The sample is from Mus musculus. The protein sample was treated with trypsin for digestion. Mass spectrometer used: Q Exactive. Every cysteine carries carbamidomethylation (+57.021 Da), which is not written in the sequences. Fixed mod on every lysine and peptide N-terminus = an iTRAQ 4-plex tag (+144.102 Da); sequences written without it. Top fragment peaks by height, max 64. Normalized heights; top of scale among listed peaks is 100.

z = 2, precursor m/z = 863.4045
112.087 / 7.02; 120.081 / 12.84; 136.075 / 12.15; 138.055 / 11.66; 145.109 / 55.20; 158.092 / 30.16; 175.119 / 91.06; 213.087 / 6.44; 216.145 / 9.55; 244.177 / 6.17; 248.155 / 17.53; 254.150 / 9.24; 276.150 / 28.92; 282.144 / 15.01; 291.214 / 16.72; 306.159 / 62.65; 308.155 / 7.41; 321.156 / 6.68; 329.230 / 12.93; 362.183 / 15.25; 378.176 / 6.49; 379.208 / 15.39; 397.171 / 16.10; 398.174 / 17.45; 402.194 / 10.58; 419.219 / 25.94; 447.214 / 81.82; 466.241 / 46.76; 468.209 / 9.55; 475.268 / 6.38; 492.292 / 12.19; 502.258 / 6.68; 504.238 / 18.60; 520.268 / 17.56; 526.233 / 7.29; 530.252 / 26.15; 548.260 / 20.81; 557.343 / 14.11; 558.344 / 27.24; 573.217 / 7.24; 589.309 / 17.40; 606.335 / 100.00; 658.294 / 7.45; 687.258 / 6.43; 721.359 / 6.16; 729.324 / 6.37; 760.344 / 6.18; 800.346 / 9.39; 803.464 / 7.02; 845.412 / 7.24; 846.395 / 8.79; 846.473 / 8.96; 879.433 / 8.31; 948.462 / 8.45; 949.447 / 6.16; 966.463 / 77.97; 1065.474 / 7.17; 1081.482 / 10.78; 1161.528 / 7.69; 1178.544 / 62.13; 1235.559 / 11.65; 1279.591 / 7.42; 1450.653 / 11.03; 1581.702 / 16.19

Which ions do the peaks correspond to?
175.119: y1, 379.208: y3, 492.292: y4, 606.335: y5, 721.359: y6, 879.433: y8, 966.463: y9, 1081.482: y10, 1178.544: y11, 1279.591: y12, 1450.653: y14, 276.150: b1, 447.214: b3, 548.260: b4, 760.344: b6, 158.092: y1-NH3, 362.183: y3-NH3, 475.268: y4-NH3, 589.309: y5-NH3, 530.252: b4-H2O, 248.155: a1, 419.219: a3, 520.268: a4, 213.087: internal PD, 573.217: internal PDSASD, 112.087: imm(R-NH3), 120.081: imm(F), 145.109: tag ion

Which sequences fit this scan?
MGNTPDSASDNLGFR
Est. probability: 99%

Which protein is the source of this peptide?
Inactive C-alpha-formylglycine-generating enzyme 2 (Sumf2, Q8BPG6), residues 282 to 296.

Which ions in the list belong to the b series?
b1, b3, b4 and b6.